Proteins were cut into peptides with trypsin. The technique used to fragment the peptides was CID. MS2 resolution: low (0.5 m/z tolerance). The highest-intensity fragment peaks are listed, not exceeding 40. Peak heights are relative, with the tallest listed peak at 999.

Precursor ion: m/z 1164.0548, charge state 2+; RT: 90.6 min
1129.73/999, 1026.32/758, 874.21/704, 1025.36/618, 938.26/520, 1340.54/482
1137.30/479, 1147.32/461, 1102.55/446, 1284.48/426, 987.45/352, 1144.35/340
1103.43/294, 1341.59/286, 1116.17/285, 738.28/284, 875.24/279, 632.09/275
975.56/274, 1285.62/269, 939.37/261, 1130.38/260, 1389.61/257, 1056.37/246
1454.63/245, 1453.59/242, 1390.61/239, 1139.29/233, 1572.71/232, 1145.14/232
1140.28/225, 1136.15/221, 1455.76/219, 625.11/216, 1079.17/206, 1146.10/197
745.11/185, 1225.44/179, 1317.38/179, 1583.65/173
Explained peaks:
ion	m/z
y5	625.11
b5	632.09
y6	738.28
b7	874.21
b7 M+1	875.24
y8	938.26
y8 M+1	939.37
b8	987.45
y9	1025.36
b9	1102.55
b9 M+1	1103.43
y11	1225.44
b11-H2O	1284.48
b11-H2O M+1	1285.62
y12	1340.54
y12 M+1	1341.59
b12	1389.61
b12 M+1	1390.61
y13	1453.59
y13 M+1	1454.63
Candidates, best first:
1. (cam)-VC(cam)SIDLEIDSLSSLLDDM(ox)TK (prob. 40%)
Precursor neutral mass: 2326.095 Da